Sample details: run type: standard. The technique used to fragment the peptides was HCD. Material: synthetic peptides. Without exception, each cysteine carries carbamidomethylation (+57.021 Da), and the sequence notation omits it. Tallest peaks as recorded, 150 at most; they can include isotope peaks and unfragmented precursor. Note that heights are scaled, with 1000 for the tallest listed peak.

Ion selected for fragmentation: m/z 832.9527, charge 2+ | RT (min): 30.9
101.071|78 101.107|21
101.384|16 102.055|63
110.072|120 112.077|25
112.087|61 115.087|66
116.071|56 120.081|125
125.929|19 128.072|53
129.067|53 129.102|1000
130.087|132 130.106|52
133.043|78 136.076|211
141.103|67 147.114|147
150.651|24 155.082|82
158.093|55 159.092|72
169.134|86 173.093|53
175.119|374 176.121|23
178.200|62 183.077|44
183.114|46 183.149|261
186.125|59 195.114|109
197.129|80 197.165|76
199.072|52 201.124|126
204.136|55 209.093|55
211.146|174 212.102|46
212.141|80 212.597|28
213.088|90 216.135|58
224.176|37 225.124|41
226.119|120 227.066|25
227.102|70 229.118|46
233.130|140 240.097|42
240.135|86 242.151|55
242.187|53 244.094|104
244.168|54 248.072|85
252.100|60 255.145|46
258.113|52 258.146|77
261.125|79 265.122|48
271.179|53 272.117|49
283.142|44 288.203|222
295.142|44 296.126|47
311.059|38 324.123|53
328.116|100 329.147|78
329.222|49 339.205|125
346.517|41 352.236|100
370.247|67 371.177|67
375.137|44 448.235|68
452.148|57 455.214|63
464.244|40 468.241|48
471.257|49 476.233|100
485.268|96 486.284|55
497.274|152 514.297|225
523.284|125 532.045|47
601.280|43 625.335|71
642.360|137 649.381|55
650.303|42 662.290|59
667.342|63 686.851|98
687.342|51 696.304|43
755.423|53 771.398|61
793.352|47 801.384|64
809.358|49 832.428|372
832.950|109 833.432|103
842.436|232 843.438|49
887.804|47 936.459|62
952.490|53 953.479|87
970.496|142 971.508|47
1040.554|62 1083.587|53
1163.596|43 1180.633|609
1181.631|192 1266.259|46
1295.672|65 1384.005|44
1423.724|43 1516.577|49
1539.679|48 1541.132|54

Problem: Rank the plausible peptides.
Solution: KLQDPIQAEQPELR 99%

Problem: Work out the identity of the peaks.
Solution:
- y1, 175.119
- y2, 288.203
- y4, 514.297
- y5, 642.360
- y6, 771.398
- y7, 842.436
- y8, 970.496
- y9, 1083.587
- y10, 1180.633
- y11, 1295.672
- y12, 1423.724
- b2, 242.187
- b3, 370.247
- b4, 485.268
- y1-NH3, 158.093
- y2-NH3, 271.179
- y4-NH3, 497.274
- y5-NH3, 625.335
- y8-H2O, 952.490
- y8-NH3, 953.479
- y10-NH3, 1163.596
- b2-H2O, 224.176
- b3-H2O, 352.236
- b4-NH3, 468.241
- a1, 101.107
- prec^2+, 832.950
- QAE internal, 329.147
- PIQ internal, 339.205
- PIQAEQ internal, 667.342
- immonium Q, 101.071
- immonium E, 102.055
- immonium R-NH3, 112.087
- y1 iso1, 176.121
- y7 iso1, 843.438
- y10 iso1, 1181.631

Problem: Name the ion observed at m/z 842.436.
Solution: At m/z 842.436: y7, corresponding to the last 7 residues (AEQPELR), charge 1+.

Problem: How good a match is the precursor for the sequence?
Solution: theoretical_mz=832.9519; error=+0.9 ppm.